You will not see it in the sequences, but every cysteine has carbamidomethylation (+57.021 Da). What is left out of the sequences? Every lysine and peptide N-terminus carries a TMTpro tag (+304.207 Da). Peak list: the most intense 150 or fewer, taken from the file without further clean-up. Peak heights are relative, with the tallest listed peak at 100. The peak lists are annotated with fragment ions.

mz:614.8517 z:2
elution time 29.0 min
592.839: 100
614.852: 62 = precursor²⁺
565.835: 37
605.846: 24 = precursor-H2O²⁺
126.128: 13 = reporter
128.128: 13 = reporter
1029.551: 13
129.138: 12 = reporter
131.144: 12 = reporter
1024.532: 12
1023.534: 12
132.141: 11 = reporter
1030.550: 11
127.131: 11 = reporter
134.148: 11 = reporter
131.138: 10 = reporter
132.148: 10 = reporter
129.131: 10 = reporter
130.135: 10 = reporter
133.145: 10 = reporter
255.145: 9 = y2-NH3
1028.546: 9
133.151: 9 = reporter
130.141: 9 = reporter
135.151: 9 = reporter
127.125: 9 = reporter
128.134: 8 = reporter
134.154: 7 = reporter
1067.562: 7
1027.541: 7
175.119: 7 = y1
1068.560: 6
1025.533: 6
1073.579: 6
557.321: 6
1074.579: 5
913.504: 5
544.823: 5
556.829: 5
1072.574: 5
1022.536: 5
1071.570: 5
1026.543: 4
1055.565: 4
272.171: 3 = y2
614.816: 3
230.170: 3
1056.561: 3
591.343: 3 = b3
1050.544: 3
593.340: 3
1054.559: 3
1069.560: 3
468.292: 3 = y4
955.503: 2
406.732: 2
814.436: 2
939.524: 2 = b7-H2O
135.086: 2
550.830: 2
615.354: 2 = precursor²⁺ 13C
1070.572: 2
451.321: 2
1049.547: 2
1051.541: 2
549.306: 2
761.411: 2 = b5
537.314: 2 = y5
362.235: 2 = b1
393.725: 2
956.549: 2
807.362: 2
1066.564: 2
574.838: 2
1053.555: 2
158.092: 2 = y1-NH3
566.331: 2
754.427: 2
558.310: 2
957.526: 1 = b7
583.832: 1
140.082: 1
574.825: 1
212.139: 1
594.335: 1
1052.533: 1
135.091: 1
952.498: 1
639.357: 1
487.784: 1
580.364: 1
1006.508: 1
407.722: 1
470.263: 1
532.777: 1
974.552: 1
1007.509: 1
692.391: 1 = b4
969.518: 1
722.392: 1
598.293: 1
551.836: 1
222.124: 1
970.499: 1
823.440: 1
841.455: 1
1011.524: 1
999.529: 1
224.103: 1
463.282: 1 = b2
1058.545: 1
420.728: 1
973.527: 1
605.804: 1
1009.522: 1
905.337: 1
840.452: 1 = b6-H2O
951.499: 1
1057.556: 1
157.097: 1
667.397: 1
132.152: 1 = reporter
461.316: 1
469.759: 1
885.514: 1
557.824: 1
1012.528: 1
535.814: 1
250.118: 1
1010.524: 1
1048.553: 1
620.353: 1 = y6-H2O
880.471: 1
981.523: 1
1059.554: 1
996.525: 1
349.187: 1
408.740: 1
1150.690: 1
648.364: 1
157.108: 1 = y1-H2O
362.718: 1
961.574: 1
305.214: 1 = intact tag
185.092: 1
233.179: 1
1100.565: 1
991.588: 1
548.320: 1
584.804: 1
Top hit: GTQTS[Dehydrated]PVPR
Conf.: fair, 75%
Observed mass: 1227.689 Da

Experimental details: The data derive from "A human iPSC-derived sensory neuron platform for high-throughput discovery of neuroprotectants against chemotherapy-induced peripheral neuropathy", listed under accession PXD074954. The sample comes from Homo sapiens. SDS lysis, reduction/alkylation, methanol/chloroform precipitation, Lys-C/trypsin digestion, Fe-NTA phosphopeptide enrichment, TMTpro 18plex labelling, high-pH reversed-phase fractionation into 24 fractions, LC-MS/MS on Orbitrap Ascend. Enzymatic digestion was performed using trypsin. Spectra were acquired by HCD fragmentation; the instrument was Orbitrap Ascend.